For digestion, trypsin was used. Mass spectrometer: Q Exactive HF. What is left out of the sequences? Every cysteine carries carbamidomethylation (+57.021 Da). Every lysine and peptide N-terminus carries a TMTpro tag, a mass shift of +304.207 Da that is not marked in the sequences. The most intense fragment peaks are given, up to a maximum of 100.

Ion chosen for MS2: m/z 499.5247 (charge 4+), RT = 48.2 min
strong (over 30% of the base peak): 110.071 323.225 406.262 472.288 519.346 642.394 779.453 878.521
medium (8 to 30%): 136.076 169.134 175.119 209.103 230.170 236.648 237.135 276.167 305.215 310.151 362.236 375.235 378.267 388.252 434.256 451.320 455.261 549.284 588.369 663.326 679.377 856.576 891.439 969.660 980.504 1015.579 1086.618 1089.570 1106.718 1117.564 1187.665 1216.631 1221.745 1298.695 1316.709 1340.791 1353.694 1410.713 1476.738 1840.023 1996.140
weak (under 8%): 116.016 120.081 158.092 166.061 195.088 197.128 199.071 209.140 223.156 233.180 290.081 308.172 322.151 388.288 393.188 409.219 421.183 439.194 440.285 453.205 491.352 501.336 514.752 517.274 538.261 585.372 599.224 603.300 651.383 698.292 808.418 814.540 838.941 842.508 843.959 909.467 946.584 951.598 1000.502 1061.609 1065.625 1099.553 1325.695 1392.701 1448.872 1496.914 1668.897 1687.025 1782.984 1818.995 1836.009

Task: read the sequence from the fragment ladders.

Precursor neutral mass is 1994.070 Da (m/z 499.5247, charge state 4+).

For the y series, read from the C-terminus and start from water plus a proton (19.018):
y1 175.119: +156.101 = R
y2 276.167: +101.048 = T
y3 375.235: +99.068 = V
y4 472.288: +97.053 = P
y5 585.372: +113.084 = L/I
y6 642.394: +57.022 = G
y7 779.453: +137.059 = H
y8 878.521: +99.068 = V
y9 1015.579: +137.058 = H
y10 1086.618: +71.039 = A
y11 1187.665: +101.047 = T
y12 1316.709: +129.044 = E
y13 1476.738: +160.029 = C(+57.02)
Spacing between the final y ion and MH+: 518.34 = possibly L/I + T, after taking off the terminal +304.21 (order not shown)

b ions read from the N-terminal end; the starting point is a proton (1.007):
b1 406.262: +405.255 = T with the terminal +304.21
b2 519.346: +113.084 = L/I
b3 679.377: +160.031 = C(+57.02)
b4 808.418: +129.041 = E
b5 909.467: +101.049 = T
b6 980.504: +71.037 = A
b7 1117.564: +137.060 = H
b8 1216.631: +99.067 = V
b9 1353.694: +137.063 = H
b10 1410.713: +57.019 = G

For the matched peptide, TLCETAHVHGLPVTR, the calculated mass is 1994.069 Da. The mass differences alone cannot distinguish L from I.

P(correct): 99%
What each peak is: 110.071 -> immonium H | 779.453 -> y7 | 406.262 -> b1 | 472.288 -> y4 | 519.346 -> b2 | 642.394 -> y6 | 878.521 -> y8 | 1117.564 -> b7 | 305.215 -> cleaved tag | 175.119 -> y1 | 236.648 -> y4^2+ | 1015.579 -> y9 | 980.504 -> b6 | 375.235 -> y3 | 1216.631 -> b8 | 1410.713 -> b10 | 1476.738 -> y13 | 1187.665 -> y11 | 679.377 -> b3 | 310.151 -> internal TAH | 1086.618 -> y10 | 1353.694 -> b9 | 1316.709 -> y12 | 455.261 -> y4-NH3 | 276.167 -> y2 | 169.134 -> internal PV-CO | 1089.570 -> a7 | 378.267 -> a1 | 209.103 -> internal AH | 1298.695 -> y12-H2O | 237.135 -> internal HV | 501.336 -> b2-H2O | 491.352 -> a2 | 209.140 -> internal HV-CO | 808.418 -> b4 | 585.372 -> y5 | 439.194 -> internal ETAH | 308.172 -> internal AHV | 409.219 -> internal TAHV | 290.081 -> internal CE | 195.088 -> internal HG | 909.467 -> b5 | 197.128 -> internal PV | 651.383 -> a3 | 1392.701 -> b10-H2O | 1099.553 -> b7-H2O | 158.092 -> y1-NH3 | 1325.695 -> a9